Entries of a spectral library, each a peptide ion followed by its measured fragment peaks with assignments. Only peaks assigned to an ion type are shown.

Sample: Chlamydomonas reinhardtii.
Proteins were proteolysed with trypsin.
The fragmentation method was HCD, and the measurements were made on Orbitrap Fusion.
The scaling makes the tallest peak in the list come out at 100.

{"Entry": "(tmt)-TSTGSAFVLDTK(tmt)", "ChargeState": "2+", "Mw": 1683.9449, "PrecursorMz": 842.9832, "ms2": [[120.081,7,"immonium F"],[230.171,73,"intact tag"],[331.219,14,"b1"],[376.274,30,"y1"],[418.248,7,"b2"],[477.323,81,"y2"],[519.298,10,"b3"],[548.328,21,"a4"],[575.325,48,"y3-NH3"],[576.325,100,"b4"],[592.353,16,"y3"],[663.350,14,"b5"],[705.441,24,"y4"],[706.399,7,"a6"],[734.393,22,"b6"],[804.495,9,"y5"],[833.979,38,"p-H2O(2+)"],[881.461,34,"b7"],[951.579,12,"y6"],[980.524,33,"b8"],[1093.606,15,"b9"],[1166.653,16,"y9"],[1208.640,68,"b10"],[1309.688,6,"b11"],[1354.750,17,"y11"]]}
Match probability: 0.99

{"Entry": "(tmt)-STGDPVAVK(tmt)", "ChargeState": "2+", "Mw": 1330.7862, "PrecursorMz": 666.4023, "ms2": [[230.171,39,"intact tag"],[289.206,2,"a1"],[317.202,7,"b1"],[376.276,28,"y1"],[390.255,2,"a2"],[418.253,3,"b2"],[475.268,2,"b3"],[475.344,11,"y2"],[546.385,17,"y3"],[590.300,100,"b4"],[645.457,5,"y4"],[687.351,2,"b5"],[742.505,89,"y5"],[758.423,2,"a6"],[786.420,9,"b6"],[857.455,11,"b7"],[914.548,4,"y7"],[956.517,12,"b8"],[1015.608,6,"y8"]]}
Match probability: 0.99

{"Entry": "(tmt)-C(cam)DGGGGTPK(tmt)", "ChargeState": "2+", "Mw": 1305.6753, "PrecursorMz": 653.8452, "ms2": [[230.171,69,"intact tag"],[316.201,8,"y4(2+)"],[362.207,14,"a1"],[376.275,10,"y1"],[390.201,28,"b1"],[473.329,100,"y2"],[505.229,85,"b2"],[556.371,2,"y3-H2O"],[562.251,11,"b3"],[574.380,9,"y3"],[619.273,10,"b4"],[631.399,6,"y4"],[644.841,38,"p-H2O(2+)"],[676.289,12,"b5"],[688.423,10,"y5"],[733.314,21,"b6"],[745.442,11,"y6"],[784.451,5,"y7-H2O"],[802.464,72,"y7"],[806.368,28,"a7"],[816.350,10,"b7-H2O"],[834.363,72,"b7"],[899.479,4,"y8-H2O"],[900.463,2,"y8-NH3"],[917.490,32,"y8"]]}
Match probability: 0.99

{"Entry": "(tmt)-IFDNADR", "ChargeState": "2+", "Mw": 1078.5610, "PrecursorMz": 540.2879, "ms2": [[112.087,5,"immonium R-NH3"],[120.081,2,"immonium F"],[157.108,2,"y1-H2O"],[158.093,15,"y1-NH3"],[175.119,100,"y1"],[186.088,2,"int. NA"],[230.079,2,"int. DN"],[230.171,46,"intact tag"],[273.119,13,"y2-NH3"],[290.146,3,"y2"],[315.260,21,"a1"],[343.255,33,"b1"],[344.157,4,"y3-NH3"],[361.183,4,"y3"],[377.145,2,"int. FDN"],[458.200,10,"y4-NH3"],[462.330,2,"a2"],[475.227,87,"y4"],[490.322,17,"b2"],[531.286,10,"p-H2O(2+)"],[531.780,10,"p-NH3(2+)"],[573.227,3,"y5-NH3"],[590.253,8,"y5"],[605.351,95,"b3"],[691.400,4,"a4"],[719.396,36,"b4"],[737.322,42,"y6"],[762.440,8,"a5"],[772.423,2,"b5-H2O"],[773.409,1,"b5-NH3"],[790.430,18,"b5"],[887.442,2,"b6-H2O"],[888.430,7,"b6-NH3"],[905.458,88,"b6"]]}
Match probability: 0.99